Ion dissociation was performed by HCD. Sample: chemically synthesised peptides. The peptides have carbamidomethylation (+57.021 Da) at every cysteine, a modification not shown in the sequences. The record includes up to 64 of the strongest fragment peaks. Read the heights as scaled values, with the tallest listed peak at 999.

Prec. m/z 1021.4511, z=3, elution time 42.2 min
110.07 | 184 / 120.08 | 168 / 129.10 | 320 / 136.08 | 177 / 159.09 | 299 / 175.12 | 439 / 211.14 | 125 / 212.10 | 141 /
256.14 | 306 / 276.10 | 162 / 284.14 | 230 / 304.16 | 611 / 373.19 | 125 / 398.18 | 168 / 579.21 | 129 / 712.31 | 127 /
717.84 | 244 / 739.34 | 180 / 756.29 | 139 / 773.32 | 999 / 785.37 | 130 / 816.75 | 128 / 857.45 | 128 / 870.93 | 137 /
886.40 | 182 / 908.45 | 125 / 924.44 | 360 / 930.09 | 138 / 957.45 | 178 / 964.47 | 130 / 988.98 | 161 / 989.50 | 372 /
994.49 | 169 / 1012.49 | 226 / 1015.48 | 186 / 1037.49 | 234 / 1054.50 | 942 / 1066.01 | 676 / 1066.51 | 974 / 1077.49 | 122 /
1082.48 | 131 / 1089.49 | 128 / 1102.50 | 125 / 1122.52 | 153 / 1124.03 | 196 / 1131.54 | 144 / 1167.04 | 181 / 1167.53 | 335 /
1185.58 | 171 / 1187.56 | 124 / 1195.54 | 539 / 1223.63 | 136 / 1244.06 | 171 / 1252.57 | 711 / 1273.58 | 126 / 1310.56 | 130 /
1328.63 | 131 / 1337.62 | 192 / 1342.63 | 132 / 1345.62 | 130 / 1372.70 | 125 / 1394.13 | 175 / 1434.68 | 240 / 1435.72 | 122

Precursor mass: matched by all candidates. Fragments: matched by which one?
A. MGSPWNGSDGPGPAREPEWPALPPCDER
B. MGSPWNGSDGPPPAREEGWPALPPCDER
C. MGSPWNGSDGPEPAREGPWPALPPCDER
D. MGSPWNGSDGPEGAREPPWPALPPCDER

Option: D; peptide: MGSPWNGSDGPEGAREPPWPALPPCDER. Matched b and y ions stand at 16 for A, 16 for B, 18 for C and 20 for D.

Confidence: fairly high, 90%
Annotated peaks:
- imm. W, 159.09
- y(1), 175.12
- int LP, 211.14
- int PW-CO, 256.14
- b(3), 276.10
- int PW, 284.14
- y(2), 304.16
- int PWN, 398.18
- y(4), 579.21
- y(12)^2, 717.84
- y(6)-NH3, 756.29
- y(6), 773.32
- y(7), 886.40
- y(16)^2, 924.44
- y(8), 957.45
- y(17)^2, 988.98
- y(18)^2, 1037.49
- y(9), 1054.50
- y(19)^2, 1066.01
- y(19)^2+i, 1066.51
- y(21)^2, 1167.04
- y(22)^2, 1195.54
- y(23)-NH3^2, 1244.06
- y(23)^2, 1252.57
- y(11), 1337.62
- y(24)^2, 1345.62
- y(25)^2, 1394.13
- y(12), 1434.68